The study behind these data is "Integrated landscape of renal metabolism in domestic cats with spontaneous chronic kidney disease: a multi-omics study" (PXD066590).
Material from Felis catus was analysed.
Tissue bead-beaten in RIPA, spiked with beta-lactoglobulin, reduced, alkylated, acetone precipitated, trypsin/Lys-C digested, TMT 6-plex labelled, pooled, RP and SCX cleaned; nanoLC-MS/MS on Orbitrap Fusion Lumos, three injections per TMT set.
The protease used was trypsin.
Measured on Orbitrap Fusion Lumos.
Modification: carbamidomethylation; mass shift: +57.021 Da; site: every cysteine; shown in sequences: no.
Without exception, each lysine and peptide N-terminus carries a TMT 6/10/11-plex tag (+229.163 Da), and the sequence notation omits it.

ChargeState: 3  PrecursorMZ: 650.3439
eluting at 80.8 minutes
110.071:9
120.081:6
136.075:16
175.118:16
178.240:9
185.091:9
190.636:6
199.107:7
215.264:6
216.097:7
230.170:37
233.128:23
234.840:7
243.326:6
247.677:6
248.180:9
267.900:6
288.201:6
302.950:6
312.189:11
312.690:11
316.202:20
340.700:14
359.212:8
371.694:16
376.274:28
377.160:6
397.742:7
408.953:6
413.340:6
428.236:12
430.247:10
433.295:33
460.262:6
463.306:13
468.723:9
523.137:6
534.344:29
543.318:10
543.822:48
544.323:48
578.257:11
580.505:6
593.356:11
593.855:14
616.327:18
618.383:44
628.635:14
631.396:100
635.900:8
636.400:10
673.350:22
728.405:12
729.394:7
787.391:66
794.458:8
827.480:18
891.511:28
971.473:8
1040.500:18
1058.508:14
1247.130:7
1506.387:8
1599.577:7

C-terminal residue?
That is lysine (K).

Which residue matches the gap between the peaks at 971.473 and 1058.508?
A gap of 87.035 fits serine (S), residue mass 87.032.

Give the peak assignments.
[(376.27, "y1 +K"), (433.30, "y2 +G"), (534.34, "y3 +T"), (631.40, "y4 +P"), (316.20, "y4++"), (794.46, "y5 +Y"), (891.51, "y6 +P"), (359.21, "b1 +E"), (430.25, "b2 +A"), (616.33, "b3 +W"), (673.35, "b4 +G"), (787.39, "b5 +N"), (971.47, "b7 +PS"), (1058.51, "b8 +S"), (1040.50, "b8-H2O"), (185.09, "int PS"), (199.11, "int PT"), (136.08, "imm Y"), (230.17, "whole tag")]

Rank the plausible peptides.
EAWGNPSSPYPTGK - confident

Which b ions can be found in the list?
b1, b2, b3, b4, b5, b7 and b8.

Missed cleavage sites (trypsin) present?
No, none.

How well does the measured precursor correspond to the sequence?
The calculated m/z is 650.3438, so the error is +0.1 ppm.